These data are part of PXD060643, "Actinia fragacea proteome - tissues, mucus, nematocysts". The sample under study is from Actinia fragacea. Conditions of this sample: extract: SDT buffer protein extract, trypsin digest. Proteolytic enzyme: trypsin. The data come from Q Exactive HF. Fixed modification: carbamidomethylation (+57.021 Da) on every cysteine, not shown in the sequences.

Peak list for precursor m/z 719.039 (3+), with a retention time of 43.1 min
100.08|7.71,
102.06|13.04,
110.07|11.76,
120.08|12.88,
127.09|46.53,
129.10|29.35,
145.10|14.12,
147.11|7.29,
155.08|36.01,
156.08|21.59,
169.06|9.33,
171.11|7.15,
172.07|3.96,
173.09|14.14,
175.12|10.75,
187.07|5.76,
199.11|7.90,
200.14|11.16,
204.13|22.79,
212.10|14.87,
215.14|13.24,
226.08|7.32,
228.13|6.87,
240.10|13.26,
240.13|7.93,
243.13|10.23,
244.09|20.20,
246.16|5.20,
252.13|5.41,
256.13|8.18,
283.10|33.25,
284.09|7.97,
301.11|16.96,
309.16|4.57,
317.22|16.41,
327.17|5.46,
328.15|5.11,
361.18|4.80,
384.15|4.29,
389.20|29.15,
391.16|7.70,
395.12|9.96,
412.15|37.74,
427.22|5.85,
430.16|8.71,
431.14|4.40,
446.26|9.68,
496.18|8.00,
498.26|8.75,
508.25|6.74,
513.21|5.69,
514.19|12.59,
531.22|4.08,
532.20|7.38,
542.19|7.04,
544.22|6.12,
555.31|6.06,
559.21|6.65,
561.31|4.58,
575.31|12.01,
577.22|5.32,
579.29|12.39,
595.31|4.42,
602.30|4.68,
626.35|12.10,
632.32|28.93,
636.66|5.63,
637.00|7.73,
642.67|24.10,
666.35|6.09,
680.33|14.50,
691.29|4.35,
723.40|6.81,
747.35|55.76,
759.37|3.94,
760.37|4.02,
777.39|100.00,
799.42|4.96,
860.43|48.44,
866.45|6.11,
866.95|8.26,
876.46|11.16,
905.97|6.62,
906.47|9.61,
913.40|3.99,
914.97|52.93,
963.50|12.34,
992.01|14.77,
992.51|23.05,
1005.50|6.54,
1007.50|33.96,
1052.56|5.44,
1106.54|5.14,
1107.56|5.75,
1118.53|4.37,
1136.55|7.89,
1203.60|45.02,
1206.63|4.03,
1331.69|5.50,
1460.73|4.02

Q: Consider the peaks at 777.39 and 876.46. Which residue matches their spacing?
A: Peak-to-peak difference 99.07; matches valine (V), residue mass 99.07.

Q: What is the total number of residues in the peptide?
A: 21 residues long.

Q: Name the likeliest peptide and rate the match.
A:
1) ATGPPGTLEKPTEVPTAFGER, probability 99%

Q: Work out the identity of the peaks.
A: 102.06 (immonium E) | 120.08 (immonium F) | 145.10 (a2) | 155.08 (b2-H2O) | 173.09 (b2) | 175.12 (y1) | 212.10 (b3-H2O) | 252.13 (int GPP) | 256.13 (int TGP) | 309.16 (b4-H2O) | 327.17 (b4) | 328.15 (int PTE) | 361.18 (y3) | 389.20 (y7++) | 427.22 (int PTEV) | 498.26 (int PGTLE) | 508.25 (y4) | 579.29 (y5) | 595.31 (int PPGTLE) | 602.30 (y11++) | 626.35 (int PGTLEK) | 642.67 (y18+++) | 666.35 (y12++) | 680.33 (y6) | 759.37 (y7-H2O) | 760.37 (y7-NH3) | 777.39 (y7) | 866.45 (y16++) | 866.95 (y16++ isotope) | 876.46 (y8) | 905.97 (y17-H2O++) | 906.47 (y17-NH3++) | 914.97 (y17++) | 963.50 (y18++) | 992.01 (y19++) | 992.51 (y19++ isotope) | 1005.50 (y9) | 1106.54 (y10) | 1203.60 (y11) | 1331.69 (y12) | 1460.73 (y13)